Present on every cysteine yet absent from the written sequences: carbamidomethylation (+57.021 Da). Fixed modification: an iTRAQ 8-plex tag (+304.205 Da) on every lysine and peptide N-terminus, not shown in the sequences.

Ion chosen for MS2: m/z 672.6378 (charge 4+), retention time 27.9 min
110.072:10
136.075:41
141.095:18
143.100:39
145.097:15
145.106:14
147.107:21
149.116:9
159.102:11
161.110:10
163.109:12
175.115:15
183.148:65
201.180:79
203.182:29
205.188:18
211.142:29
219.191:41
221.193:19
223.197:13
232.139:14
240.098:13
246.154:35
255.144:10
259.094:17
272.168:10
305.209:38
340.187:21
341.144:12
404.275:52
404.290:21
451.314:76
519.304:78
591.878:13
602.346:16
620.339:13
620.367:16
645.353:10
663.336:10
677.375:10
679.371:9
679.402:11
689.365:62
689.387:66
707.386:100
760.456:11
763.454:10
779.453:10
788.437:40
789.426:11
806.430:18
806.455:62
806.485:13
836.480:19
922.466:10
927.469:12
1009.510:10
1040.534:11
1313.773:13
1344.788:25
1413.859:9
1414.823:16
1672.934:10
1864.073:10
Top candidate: VDTSVPIEQTMGELKK
ID confidence: very high, 99%
Modifications: only the fixed ones; Elemental formula: C97[13C]21H203N28[15N]3O36S; Stretches of unproven order: P6-I7, E8-M11, G12-K15
Peak annotations: 451.31: y1; 591.88: y5^2; 836.48: y9^2; 404.28: b1; 519.30: b2; 620.37: b3; 707.39: b4; 806.46: b5; 763.45: y8-NH3^2; 1864.07: y11-H2O; 602.35: b3-H2O; 689.39: b4-H2O; 788.44: b5-H2O; 340.19: internal PIE; 305.21: tag ion

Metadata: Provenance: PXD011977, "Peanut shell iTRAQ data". Organism: Arachis hypogaea. Recorded for this sample: run type: fraction series; material: shell; extract: high-pH reversed-phase peptide fraction; itraq channels: mixed treatment conditions. Protein cleavage by trypsin. Measured on TripleTOF 5600.